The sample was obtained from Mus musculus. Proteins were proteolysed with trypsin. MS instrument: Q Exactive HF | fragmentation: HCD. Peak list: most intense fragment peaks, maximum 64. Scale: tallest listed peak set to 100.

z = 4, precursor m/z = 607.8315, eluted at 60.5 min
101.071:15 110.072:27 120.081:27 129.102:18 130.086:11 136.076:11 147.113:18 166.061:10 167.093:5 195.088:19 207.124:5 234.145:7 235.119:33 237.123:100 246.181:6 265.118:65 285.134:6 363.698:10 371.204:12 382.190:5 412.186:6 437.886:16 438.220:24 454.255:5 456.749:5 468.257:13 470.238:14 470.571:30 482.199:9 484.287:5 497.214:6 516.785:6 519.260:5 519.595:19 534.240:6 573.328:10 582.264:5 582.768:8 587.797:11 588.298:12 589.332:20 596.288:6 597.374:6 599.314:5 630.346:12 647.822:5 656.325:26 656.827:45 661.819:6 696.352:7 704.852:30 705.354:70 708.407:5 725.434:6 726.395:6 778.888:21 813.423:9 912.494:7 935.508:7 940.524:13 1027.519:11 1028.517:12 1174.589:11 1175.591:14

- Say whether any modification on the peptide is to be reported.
  No, nothing to report.

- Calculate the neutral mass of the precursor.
  The value is 2427.297 Da, the product of (m/z − 1.00728) and 4.

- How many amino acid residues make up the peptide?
  Residue count: 22.

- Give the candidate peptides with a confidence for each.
  1) GHATDLRLAPLNTQSQQLIHSK: 0.99

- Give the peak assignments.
  immonium Q at 101.071; immonium H at 110.072; y1-H2O+ at 129.102; y1-NH3+ at 130.086; y1+ at 147.113; a2+ at 167.093; b2+ at 195.088; y2+ at 234.145; y3+ at 371.204; b13+++ at 454.255; b9++ at 468.257; b5+ at 482.199; y4+ at 484.287; b10++ at 516.785; b11++ at 573.328; y5+ at 597.374; b12++ at 630.346; y6-NH3+ at 708.407; y6+ at 725.434; b9+ at 935.508; y8+ at 940.524
Probably co-isolated: TYFPHFDVSHGSAQVK (3+), giving y2+ at 246.181; b2+ at 265.118; b3+ at 412.186; y6+ at 589.332; y7+ at 726.395; y8+ at 813.423; y9+ at 912.494; y10+ at 1027.519; y11+ at 1174.589